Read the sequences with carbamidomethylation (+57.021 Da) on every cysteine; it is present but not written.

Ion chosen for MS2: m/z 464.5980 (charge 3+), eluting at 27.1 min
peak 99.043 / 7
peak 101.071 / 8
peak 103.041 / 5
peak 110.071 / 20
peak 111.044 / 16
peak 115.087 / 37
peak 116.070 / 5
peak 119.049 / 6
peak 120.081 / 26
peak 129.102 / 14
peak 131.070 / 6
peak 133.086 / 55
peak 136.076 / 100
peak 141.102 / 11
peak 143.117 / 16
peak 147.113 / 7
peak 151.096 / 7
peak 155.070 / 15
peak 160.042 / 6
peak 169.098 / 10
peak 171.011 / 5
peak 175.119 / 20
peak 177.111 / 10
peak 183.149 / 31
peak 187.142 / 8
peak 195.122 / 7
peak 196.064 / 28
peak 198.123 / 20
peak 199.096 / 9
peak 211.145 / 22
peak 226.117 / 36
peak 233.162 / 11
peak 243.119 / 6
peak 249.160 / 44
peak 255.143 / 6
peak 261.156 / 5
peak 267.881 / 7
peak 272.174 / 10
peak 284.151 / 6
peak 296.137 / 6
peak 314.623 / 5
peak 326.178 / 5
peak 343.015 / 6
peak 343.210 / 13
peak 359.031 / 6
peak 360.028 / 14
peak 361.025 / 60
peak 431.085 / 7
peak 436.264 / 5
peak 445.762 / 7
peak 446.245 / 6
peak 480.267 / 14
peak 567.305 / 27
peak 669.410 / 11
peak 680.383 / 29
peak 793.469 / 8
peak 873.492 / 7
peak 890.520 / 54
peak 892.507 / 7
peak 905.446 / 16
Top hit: YLPQPLLSHAPR
Est. probability: 99%
PTMs: none; Formula: C65H102N18O16; Precursor error: +0.0 ppm; Bonds covered: 8 of 11; Protein: Cyclin-dependent kinase 18 (Cdk18, Q04899); Location: 359-370; Precursor neutral mass: 1390.772 Da
Interpreted peaks: 175.119 -> y1; 272.174 -> y2; 343.210 -> y3; 480.267 -> y4; 567.305 -> y5; 284.151 -> y5^2; 680.383 -> y6; 793.469 -> y7; 890.520 -> y8; 445.762 -> y8^2; 255.143 -> y2-17; 326.178 -> y3-17; 873.492 -> y8-17; 249.160 -> a2; 296.137 -> SHA internal; 101.071 -> imm(Q); 110.071 -> imm(H); 136.076 -> imm(Y)

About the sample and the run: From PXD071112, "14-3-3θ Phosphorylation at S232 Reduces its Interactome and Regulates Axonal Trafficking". Organism(s): Mus musculus. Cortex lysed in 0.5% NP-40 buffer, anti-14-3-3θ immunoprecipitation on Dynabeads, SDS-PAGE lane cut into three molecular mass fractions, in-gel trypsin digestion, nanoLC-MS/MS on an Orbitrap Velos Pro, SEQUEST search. The sample: material: cerebral cortex; genotype: 14-3-3θ S232A knock-in; sex: female; time: 3 months of age; extract: anti-14-3-3θ immunoprecipitation. enzyme=trypsin. The fragmentation method was HCD, and the measurements were made on LTQ Orbitrap Velos.